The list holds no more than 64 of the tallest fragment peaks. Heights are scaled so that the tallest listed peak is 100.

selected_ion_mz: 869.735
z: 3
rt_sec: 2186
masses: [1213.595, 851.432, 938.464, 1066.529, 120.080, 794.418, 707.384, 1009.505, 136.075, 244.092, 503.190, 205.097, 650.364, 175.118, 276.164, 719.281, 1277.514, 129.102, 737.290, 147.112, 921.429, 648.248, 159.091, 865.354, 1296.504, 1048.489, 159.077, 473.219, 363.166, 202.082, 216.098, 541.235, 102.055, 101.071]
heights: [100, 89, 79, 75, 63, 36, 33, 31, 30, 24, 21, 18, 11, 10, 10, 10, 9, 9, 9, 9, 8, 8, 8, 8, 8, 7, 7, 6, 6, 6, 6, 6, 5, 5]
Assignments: y1 175.118; y2 276.164; y5 650.364; y6 707.384; y7 794.418; y8 851.432; y9 938.464; y10 1009.505; y11 1066.529; y12 1213.595; b3 244.092; b6 503.190; b8 737.290; b10 865.354; y9-NH3 921.429; b8-H2O 719.281; b15-H2O 1277.514; a2 101.071; a3 216.098; int AS 159.077; int SN 202.082; int FG 205.097; int GASF 363.166; imm. F 120.080
Candidate: GADMGASFGAGASNTVFGASGSGNFLTR (confidence 99%)
Elemental formula: C110H167N33O39S; Theoretical neutral mass: 2606.1820 Da; Bonds covered: 14 of 27; Source protein: Protein-export membrane protein SecG (VC_0640, Q9KU83); Position in protein: 27-54; Taxon: Vibrio cholerae; Residues the ladder does not order: G1-D3, M4-A6, S7-F8, G9-A10, G11-V16, N24-L26

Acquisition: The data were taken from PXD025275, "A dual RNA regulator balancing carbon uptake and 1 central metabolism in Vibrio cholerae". Taxon: Vibrio cholerae O1 biovar El Tor str. N16961. Co-immunoprecipitation proteomics to identify proteins binding the small protein VcdP in Vibrio cholerae. Wild-type cells carrying an empty vector control or a SPA-tagged VcdP over-expression plasmid were pulled down with anti-FLAG antibody, in three replicates each. Conditions of this sample: material: cell lysate immunoprecipitate; genotype: wild type with SPA-tagged vcdP over-expression plasmid; treatment: anti-FLAG pull-down; medium: LB; time: mid-log phase. Proteolysis: trypsin. MS/MS on Q Exactive Plus, fragmentation by HCD.